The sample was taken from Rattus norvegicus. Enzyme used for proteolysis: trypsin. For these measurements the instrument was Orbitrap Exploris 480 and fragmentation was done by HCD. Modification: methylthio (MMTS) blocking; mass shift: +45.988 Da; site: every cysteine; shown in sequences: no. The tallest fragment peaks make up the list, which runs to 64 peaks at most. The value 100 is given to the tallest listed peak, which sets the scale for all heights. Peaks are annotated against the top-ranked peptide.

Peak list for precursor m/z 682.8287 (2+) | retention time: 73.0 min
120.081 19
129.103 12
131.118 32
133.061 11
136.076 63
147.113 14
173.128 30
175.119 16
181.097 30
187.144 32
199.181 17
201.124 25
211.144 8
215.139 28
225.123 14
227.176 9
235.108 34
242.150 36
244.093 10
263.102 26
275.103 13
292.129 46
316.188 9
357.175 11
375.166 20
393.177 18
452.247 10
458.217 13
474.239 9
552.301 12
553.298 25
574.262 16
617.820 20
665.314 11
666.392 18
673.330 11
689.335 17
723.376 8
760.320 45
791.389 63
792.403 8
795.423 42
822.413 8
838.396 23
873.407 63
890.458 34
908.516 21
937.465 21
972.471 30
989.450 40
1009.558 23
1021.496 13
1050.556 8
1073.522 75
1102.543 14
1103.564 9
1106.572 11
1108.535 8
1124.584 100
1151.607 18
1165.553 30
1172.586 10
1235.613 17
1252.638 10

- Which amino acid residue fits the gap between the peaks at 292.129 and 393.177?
  Between the peaks lies a gap of 101.048, matching threonine (T), for which the residue mass is 101.048.

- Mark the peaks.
  136.076 (immonium Y), 175.119 (y1), 275.103 (b2-NH3), 292.129 (b2), 375.166 (b3-H2O), 393.177 (b3), 474.239 (b4-H2O), 574.262 (y4), 760.320 (y6), 791.389 (b7), 873.407 (y7), 972.471 (y8), 1073.522 (y9)

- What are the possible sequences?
  YQTVIADICHR
Confidence: secure
Probably co-isolated: IQDTIEITGTFK, charge 2, m/z 683.37; its peaks: 147.113 (y1), 242.150 (b2), 357.175 (b3), 452.247 (y4), 553.298 (y5), 795.423 (y7), 1009.558 (y9), 1124.584 (y10), 1252.638 (y11)